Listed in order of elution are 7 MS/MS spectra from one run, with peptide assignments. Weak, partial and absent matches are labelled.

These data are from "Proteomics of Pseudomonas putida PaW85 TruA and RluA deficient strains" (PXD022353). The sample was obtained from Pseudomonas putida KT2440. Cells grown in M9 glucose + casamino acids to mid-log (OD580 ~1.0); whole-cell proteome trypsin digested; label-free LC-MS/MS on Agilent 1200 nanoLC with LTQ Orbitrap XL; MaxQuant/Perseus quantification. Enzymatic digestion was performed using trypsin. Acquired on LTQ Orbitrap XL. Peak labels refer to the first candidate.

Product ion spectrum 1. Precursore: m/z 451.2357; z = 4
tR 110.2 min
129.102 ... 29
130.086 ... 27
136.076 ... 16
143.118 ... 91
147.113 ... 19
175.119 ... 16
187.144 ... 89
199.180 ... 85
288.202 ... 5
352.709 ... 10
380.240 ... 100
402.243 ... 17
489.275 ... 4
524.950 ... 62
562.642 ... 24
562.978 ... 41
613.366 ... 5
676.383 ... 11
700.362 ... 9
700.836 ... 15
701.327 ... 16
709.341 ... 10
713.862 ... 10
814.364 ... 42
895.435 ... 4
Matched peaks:
136.08  Imm-Y
143.12  a2
175.12  y1
288.20  y2
402.24  y3
489.28  y4
700.84  b13^2
709.34  y12^2
Potential peptides: {"GITINTAHVEYNSNIR": "fairly confident"}

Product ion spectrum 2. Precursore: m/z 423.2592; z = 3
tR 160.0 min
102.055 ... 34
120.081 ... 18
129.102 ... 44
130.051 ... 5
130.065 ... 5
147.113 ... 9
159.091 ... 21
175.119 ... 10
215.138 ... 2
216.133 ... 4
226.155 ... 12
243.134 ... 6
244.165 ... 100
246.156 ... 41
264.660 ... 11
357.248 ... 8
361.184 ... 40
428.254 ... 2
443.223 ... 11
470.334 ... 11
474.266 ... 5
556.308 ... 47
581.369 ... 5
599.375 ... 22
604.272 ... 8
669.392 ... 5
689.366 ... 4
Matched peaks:
102.06  Imm-E
120.08  b3-H2O^2
129.10  y1-H2O
147.11  y1
215.14  internal EL-CO
226.16  y2-H2O
243.13  internal EL
244.17  y2
357.25  y3
443.22  b5
470.33  y4
556.31  b6
581.37  y5-H2O
599.38  y5
669.39  b7
Potential peptides: {"GAKGELLELLPK": "tentative", "GAKGELLEILPK": "tentative"}
Mass alone cannot separate the I and L versions.

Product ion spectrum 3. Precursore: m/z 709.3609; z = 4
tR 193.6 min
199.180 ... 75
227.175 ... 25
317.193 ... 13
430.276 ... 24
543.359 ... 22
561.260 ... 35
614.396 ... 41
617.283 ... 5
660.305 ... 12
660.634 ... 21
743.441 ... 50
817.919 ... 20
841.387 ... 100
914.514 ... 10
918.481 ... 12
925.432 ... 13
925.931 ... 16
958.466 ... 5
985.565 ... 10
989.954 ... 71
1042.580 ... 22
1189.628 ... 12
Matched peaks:
199.18  internal IL-CO
227.18  internal IL
317.19  y3
430.28  y4
543.36  y5
561.26  b15^3
614.40  y6
660.31  b18^3
660.63  b18^3 13C
743.44  y7
841.39  b15^2
925.43  b17^2
925.93  b17^2 13C
985.57  y9
989.95  b18^2
Potential peptides: {"[Gln->pyro-Glu]-QAGQREDRYTHALGDPAEIEAILAAR": "fairly confident"}

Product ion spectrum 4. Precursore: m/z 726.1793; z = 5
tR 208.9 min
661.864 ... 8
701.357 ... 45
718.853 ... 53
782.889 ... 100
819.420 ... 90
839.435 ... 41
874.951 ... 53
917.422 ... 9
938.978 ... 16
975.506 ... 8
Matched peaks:
661.86  b12^2
701.36  y13^2
782.89  y14^2
819.42  b15^2
839.44  y15^2
874.95  y16^2
938.98  y17^2
975.51  b18^2
Potential peptides: {"IKDLPADKQAEIEADIQALYAERPALAMVNSDK": "tentative"}

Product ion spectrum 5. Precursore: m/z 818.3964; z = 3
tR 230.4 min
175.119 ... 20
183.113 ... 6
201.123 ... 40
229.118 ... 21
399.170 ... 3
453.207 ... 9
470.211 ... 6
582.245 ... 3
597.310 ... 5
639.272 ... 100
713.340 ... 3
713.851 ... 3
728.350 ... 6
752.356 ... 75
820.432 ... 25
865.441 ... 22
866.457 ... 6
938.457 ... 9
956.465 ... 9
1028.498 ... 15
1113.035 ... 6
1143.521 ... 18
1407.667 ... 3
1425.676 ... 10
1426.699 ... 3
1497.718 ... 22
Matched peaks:
175.12  y1
201.12  a2
229.12  b2
399.17  b4-H2O
453.21  y3
470.21  b5-H2O
582.25  y4
639.27  y5
713.34  b14^2
752.36  y6
865.44  y7
938.46  b9-H2O
956.47  b9
1028.50  y8
1113.04  y20^2
1143.52  y9
1407.67  b14-H2O
1425.68  b14
1497.72  y13
Potential peptides: {"EVMGAIAHFPGTVDYILGEYDR": "fairly confident"}

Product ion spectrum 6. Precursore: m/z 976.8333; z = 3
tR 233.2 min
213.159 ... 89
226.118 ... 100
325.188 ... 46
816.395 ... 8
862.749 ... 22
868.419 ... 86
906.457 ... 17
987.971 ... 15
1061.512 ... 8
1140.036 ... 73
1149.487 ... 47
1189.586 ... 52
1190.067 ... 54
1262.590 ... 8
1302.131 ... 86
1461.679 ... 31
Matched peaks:
213.16  b2
226.12  internal PQ
325.19  internal PQV
816.40  y14^2
868.42  y24^3
1140.04  y21^2
1149.49  y9
1189.59  y22^2
1262.59  y10
1302.13  y24^2
1461.68  y12
Potential peptides: {"VILPQVGTFADGVAVAQIGAHC[Carbamidomethyl]FELC[Carbamidomethyl]R": "fairly confident"}

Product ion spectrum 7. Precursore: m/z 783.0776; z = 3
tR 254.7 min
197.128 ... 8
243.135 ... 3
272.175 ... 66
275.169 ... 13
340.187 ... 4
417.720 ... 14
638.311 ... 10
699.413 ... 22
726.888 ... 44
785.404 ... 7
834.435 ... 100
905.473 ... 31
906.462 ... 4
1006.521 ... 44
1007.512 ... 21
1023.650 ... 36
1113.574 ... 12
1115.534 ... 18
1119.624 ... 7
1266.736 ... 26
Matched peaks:
197.13  internal PV
275.17  y2
417.72  y7^2
638.31  y5
834.44  y7
905.47  y8
1006.52  y9
1115.53  b11
Potential peptides: {"WTADSVIGEVGLLTAPVSEFQK": "fairly confident"}